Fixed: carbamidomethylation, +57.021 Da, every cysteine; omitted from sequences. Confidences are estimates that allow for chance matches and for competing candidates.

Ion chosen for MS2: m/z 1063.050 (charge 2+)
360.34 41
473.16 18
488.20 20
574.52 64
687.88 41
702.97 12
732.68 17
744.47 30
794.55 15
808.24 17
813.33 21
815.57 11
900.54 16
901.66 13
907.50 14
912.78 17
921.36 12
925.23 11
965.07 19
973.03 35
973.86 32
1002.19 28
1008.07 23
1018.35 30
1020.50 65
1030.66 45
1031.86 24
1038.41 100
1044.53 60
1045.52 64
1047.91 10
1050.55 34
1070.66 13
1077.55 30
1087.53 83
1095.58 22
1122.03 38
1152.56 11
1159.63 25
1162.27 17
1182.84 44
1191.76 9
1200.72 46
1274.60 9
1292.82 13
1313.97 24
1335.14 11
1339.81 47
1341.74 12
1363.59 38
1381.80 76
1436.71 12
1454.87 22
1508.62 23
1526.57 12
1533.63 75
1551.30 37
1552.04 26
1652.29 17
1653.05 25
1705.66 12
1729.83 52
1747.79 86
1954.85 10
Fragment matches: 360.34 (y3); 473.16 (y4); 574.52 (y5); 744.47 (y7); 815.57 (y8); 1030.66 (y11); 1087.53 (y12); 1200.72 (y13); 1313.97 (y14); 1038.41 (b9); 1095.58 (b10); 1152.56 (b11); 1381.80 (b14); 1552.04 (b16); 1653.05 (b17); 1070.66 (y12-NH3); 794.55 (b7-H2O); 907.50 (b8-H2O); 1020.50 (b9-H2O); 1077.55 (b10-H2O); 1191.76 (b12-H2O); 1292.82 (b13-H2O); 1031.86 (y11 isotope)
Rank 1: DATFDYVIIGGGTAGLTLANR
Probability correct: 0.99
Runners-up: none
Modified residues: none
Elemental formula: C94H149N25O31
Calculated mass: 2124.0851 Da
Matched intensity: 42%
Backbone bonds with an ion: 10 of 20
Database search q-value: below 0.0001
Precursor neutral mass: 2124.085 Da

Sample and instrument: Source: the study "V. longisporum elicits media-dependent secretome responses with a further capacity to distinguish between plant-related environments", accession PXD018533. Sample origin: Verticillium longisporum. Sample details: strain: Vl43; material: culture supernatant (exoproteome); medium: simulated xylem medium; time: 4 days in test medium after 4 days pre-culture. Proteolysis: trypsin. Instrument used: LTQ Orbitrap Velos. Fragmentation used: CID. MS2 resolution: low (0.5 m/z tolerance).